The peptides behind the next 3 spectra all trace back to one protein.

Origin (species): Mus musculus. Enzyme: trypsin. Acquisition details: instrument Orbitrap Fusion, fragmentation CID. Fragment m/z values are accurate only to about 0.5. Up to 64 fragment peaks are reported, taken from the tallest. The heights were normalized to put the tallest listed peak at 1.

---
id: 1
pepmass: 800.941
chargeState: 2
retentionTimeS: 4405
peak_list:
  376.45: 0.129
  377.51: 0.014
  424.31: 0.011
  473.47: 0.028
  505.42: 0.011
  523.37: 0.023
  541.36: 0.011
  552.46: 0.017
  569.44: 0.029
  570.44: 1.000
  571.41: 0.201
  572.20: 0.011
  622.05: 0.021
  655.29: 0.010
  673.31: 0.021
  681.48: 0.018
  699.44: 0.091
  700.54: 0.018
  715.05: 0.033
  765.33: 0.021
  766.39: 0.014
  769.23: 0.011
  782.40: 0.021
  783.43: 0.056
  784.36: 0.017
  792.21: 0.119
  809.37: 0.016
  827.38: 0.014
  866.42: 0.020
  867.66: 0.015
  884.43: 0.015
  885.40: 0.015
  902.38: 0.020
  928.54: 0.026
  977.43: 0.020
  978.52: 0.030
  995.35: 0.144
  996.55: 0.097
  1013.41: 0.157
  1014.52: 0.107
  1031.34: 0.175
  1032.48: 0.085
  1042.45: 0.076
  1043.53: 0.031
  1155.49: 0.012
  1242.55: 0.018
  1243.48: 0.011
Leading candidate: TASVSINQTEPPK(tmt) [almost certain, 99%]
Peak labels: 376.45 (y1), 377.51 (y1 13C), 473.47 (y2), 569.44 (y8-H2O^2+), 570.44 (y3), 571.41 (y3 13C), 622.05 (y9^2+), 673.31 (b7), 699.44 (y4), 700.54 (y4 13C), 715.05 (y11^2+), 782.40 (y5-H2O), 792.21 (precursor-H2O^2+), 902.38 (b9), 928.54 (y6), 1013.41 (b10-H2O), 1031.34 (b10), 1032.48 (b10 13C), 1042.45 (y7), 1043.53 (y7 13C)

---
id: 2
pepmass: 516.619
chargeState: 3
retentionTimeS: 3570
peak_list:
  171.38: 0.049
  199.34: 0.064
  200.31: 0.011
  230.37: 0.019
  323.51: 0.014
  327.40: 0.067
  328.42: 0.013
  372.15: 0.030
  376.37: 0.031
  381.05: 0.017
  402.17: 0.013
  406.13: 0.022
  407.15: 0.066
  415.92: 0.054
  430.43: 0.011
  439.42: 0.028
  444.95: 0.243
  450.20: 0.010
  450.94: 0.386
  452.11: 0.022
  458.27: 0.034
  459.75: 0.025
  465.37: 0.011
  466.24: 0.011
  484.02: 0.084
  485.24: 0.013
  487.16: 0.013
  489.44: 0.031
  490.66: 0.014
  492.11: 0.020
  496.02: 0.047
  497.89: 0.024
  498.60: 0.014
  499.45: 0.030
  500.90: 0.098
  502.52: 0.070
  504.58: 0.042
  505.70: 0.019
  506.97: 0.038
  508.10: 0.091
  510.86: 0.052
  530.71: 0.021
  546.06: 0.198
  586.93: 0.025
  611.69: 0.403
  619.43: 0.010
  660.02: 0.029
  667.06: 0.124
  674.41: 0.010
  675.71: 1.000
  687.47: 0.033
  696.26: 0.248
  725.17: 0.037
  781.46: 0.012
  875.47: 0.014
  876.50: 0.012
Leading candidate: VVQMSNEDIK(tmt)R [almost certain, 99%]
Peak labels: 171.38 (a2), 199.34 (b2), 327.40 (b3), 444.95 (y9-H2O^3+ or y5^2+), 450.94 (y9^3+), 458.27 (b4), 484.02 (y10^3+), 502.52 (y6^2+), 510.86 (precursor-H2O^3+), 546.06 (y7^2+), 611.69 (y8^2+), 675.71 (y9^2+), 687.47 (b10^2+), 725.17 (y10^2+)

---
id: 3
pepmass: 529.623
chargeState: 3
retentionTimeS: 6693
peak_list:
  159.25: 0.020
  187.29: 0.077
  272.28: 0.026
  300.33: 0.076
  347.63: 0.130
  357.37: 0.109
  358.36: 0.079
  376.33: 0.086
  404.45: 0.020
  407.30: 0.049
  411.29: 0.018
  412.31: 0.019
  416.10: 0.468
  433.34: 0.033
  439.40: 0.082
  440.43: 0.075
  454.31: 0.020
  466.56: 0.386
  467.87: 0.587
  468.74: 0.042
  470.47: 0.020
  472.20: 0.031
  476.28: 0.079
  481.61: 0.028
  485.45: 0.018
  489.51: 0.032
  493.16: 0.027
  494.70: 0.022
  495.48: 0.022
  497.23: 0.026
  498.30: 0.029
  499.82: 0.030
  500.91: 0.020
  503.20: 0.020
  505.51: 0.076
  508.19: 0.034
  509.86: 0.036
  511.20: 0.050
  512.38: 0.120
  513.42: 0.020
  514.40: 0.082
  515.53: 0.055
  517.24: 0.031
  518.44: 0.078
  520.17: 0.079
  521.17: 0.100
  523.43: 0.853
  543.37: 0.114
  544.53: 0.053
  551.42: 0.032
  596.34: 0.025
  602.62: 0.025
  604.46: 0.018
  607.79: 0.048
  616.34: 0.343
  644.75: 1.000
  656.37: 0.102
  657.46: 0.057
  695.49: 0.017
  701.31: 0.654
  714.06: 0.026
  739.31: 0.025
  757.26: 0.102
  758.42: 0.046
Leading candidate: GELGWLTHPYGK(tmt) [almost certain, 99%]
Peak labels: 187.29 (b2), 300.33 (b3), 347.63 (y4^2+), 357.37 (b4), 376.33 (y1), 416.10 (y5^2+), 433.34 (y2), 466.56 (y6^2+), 467.87 (y10^3+), 543.37 (b5), 544.53 (b5 13C), 596.34 (y3), 616.34 (y8^2+), 644.75 (y9^2+), 656.37 (b6), 657.46 (b6 13C), 701.31 (y10^2+)

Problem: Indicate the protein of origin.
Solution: Ephrin type-A receptor 2 (Epha2, Q03145).

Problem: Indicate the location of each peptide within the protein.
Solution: GELGWLTHPYGK (38-49), TASVSINQTEPPK (430-442), VVQMSNEDIKR (937-947).

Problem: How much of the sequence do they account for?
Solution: They cover 4% of the protein, 36 of its 977 residues.